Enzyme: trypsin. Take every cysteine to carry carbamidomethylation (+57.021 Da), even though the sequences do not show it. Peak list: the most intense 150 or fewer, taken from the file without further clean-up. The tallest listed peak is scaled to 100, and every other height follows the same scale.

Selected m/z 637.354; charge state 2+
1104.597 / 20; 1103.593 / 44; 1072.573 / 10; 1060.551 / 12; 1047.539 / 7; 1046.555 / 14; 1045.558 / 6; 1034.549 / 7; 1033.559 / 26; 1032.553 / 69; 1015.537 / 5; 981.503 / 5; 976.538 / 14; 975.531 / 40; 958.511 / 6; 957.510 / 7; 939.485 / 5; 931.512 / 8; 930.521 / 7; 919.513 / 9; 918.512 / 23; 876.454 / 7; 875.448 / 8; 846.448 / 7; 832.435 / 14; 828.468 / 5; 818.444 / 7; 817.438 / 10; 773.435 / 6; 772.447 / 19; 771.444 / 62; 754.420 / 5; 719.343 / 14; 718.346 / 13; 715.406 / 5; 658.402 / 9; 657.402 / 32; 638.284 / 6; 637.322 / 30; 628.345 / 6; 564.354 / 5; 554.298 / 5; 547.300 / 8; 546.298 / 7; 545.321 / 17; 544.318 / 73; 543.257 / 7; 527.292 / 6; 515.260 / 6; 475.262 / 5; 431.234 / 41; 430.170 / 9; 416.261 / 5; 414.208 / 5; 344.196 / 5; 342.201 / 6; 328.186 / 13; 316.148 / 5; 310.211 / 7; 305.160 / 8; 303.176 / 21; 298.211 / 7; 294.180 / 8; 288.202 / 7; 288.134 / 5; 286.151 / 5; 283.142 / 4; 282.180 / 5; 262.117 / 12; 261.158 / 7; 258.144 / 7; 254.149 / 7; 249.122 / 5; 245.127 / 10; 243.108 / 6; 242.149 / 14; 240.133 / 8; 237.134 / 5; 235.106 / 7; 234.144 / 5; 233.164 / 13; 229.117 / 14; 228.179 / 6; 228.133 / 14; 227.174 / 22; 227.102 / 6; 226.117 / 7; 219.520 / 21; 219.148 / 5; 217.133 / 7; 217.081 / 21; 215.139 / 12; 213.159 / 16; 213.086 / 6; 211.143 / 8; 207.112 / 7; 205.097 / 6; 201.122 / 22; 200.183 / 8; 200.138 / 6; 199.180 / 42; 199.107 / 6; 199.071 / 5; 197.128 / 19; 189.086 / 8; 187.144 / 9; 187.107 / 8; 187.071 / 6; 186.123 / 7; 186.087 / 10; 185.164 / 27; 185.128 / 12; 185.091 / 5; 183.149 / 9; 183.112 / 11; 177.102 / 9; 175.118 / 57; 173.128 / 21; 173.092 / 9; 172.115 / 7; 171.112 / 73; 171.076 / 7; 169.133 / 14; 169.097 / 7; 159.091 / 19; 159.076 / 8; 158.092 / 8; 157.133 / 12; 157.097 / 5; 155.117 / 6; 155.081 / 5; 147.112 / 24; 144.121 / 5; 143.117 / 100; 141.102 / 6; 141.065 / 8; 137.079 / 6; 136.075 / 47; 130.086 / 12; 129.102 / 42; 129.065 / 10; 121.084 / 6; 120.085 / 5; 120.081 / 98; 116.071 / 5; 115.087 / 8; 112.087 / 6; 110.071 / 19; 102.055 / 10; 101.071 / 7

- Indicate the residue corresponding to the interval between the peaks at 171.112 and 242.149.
  Measured gap 71.037 versus residue mass 71.037: a match to alanine (A).

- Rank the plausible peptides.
  GLAGGFNILQQR
Est. probability: 99%

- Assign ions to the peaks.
  101.07 immonium Q, 112.09 immonium R-NH3, 120.08 immonium F, 121.08 immonium F M+1, 129.07 internal AG, 143.12 a2, 144.12 a2 M+1, 157.13 internal LA-CO, 158.09 y1-NH3, 171.11 b2, 172.12 b2 M+1, 175.12 y1, 177.10 internal GF-CO, 185.13 internal LA, 186.09 internal AGG, 199.18 internal IL-CO, 200.14 internal NI-CO, 200.18 internal IL-CO M+1, 205.10 internal GF, 227.17 internal IL, 228.13 internal NI, 228.18 internal IL M+1, 242.15 b3, 262.12 internal FN, 286.15 y2-NH3, 303.18 y2, 414.21 y3-NH3, 431.23 y3, 527.29 y4-NH3, 544.32 y4, 545.32 y4 M+1, 628.35 parent-H2O 2+, 657.40 y5, 658.40 y5 M+1, 754.42 y6-NH3, 771.44 y6, 772.45 y6 M+1, 918.51 y7, 919.51 y7 M+1, 975.53 y8, 976.54 y8 M+1, 1032.55 y9, 1033.56 y9 M+1, 1103.59 y10, 1104.60 y10 M+1

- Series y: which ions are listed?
  y1, y2, y3, y4, y5, y6, y7, y8, y9 and y10.

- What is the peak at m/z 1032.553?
  Ion: y9. m/z: 1032.553. Corresponds to the last 9 residues (GGFNILQQR), charge 1+.

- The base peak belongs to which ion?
  m/z 143.117 = a2; the first 2 residues (GL), charge 1+, minus CO.

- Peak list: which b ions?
  b2 and b3.